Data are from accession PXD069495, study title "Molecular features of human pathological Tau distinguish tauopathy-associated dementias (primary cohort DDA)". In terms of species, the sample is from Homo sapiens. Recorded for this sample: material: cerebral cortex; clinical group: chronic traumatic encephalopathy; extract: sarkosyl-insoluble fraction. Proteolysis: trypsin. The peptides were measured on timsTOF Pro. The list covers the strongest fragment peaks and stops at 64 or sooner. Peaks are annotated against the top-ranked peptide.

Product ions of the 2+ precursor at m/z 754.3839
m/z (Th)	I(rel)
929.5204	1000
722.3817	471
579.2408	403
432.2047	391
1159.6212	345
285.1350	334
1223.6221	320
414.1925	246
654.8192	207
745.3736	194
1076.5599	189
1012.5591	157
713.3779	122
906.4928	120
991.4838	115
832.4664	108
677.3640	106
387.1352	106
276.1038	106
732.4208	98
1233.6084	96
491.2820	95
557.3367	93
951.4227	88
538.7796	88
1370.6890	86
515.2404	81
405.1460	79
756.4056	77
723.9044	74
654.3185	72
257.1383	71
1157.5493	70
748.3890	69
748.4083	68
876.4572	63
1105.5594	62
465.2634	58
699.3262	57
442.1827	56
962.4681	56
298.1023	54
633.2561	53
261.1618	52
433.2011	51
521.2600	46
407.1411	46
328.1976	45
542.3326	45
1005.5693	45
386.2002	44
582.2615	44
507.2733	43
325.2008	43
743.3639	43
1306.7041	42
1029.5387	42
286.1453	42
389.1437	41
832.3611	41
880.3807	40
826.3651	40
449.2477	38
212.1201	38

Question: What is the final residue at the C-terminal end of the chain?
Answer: Arginine, written R.

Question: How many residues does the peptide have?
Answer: Residue count: 13.

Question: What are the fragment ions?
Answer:
m/z 557.34: y5
m/z 832.47: y8
m/z 929.52: y9
m/z 465.26: y9^2
m/z 1076.56: y10
m/z 538.78: y10^2
m/z 1223.62: y11
m/z 1370.69: y12
m/z 285.14: b2
m/z 432.20: b3
m/z 579.24: b4
m/z 880.38: b7
m/z 951.42: b8
m/z 1012.56: y10-64
m/z 1159.62: y11-64
m/z 414.19: b3-18
m/z 515.24: b4-64
m/z 257.14: a2
m/z 722.38: precursor-64^2
m/z 745.37: precursor-18^2
m/z 442.18: internal FFM(ox)

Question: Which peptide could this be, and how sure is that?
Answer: HFFM(ox)PGFAPLTAR (confident)

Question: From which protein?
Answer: Tubulin beta-3 chain (TUBB3, Q13509), residues 264 to 276.

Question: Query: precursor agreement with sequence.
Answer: A theoretical m/z of 754.3794 puts the error at +6.0 ppm.

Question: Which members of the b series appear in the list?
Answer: b2, b3, b4, b7 and b8.